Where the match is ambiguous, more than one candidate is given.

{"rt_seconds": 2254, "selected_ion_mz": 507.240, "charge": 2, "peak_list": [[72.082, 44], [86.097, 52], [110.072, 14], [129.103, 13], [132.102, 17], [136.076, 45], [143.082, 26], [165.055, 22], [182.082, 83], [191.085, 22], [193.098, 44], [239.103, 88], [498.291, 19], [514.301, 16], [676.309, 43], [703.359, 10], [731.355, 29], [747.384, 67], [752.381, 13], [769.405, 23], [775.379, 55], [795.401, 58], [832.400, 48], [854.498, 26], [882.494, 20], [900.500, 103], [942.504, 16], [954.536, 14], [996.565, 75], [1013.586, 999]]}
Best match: SMARETVGY
Probability correct: 99%
Next best: none close
Formula: C42H68N12O15S
Monoisotopic mass: 1012.4648 Da
Explained intensity: 26%
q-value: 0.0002
From protein: Inhibitor of growth protein 3 (ING3, Q9NXR8)
Residues: 267-275
Organism: Homo sapiens
Observed mass: 1012.465 Da
Fragment matches: 72.082 (Imm-V); 136.076 (Imm-Y); 182.082 (y1); 191.085 (a2); 239.103 (y2); 676.309 (b6); 747.384 (a7); 775.379 (b7); 795.401 (y7); 832.400 (b8)

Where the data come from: The origin of the sample is Homo sapiens. Experimental condition: material: ovarian tumor tissue; clinical group: high-grade serous ovarian carcinoma; extract: MHC class I immunoprecipitated peptides (W6/32). Proteolytic digestion was not part of the sample preparation. Acquisition instrument: Q Exactive HF.